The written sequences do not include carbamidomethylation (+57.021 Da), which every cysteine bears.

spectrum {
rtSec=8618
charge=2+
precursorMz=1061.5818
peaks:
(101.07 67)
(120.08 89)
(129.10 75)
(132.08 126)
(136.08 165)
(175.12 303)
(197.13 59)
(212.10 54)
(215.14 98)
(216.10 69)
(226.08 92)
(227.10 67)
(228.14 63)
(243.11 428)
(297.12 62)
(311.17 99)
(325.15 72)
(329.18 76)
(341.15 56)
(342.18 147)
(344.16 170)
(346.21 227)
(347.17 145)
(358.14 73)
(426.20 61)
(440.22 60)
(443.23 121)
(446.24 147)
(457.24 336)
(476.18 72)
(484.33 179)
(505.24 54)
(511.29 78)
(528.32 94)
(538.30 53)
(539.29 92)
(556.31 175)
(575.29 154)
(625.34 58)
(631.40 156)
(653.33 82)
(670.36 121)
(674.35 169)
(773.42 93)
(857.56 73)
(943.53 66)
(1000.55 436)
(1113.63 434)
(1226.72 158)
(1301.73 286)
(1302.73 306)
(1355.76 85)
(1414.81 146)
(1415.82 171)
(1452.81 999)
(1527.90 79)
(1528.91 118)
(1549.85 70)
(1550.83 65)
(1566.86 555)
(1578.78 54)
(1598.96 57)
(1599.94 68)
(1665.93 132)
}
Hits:
1) LTNQVNPEILGGLVVEVGDR - 0.99
Elemental formula: C92H156N26O31; Mass error: +2.9 ppm; Backbone bonds with an ion: 16 of 19; Species: Candida albicans
Ions assigned:
imm Q	101.07
y1+	175.12
b2-H2O+	197.13
internal NP	212.10
b2+	215.14
internal TN	216.10
internal PE	227.10
internal QV	228.14
internal NQ	243.11
b3-H2O+	311.17
b3+	329.18
internal NPE	341.15
internal NQV	342.18
internal TNQ	344.16
y3+	347.17
b4-NH3+	440.22
internal TNQV	443.23
y4+	446.24
b4+	457.24
a5+	528.32
b5-H2O+	538.30
b5-NH3+	539.29
b5+	556.31
y5+	575.29
b6-NH3+	653.33
b6+	670.36
y6+	674.35
y7+	773.42
y9+	943.53
y10+	1000.55
y11+	1113.63
y12+	1226.72
y13+	1355.76
y14+	1452.81
y15+	1566.86
y16+	1665.93
Probably mixed in: YDGNAALISNNELIFPIVR, charge 2, m/z 1060.07; its peaks: y4+ 484.33, y5+ 631.40, y7+ 857.56, y11+ 1301.73, y12+ 1414.81, y13+ 1527.90

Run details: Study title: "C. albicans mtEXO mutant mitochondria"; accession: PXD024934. Sample: Candida albicans. Proteins were proteolysed with trypsin. Instrument = LTQ Orbitrap Elite; fragmentation = HCD.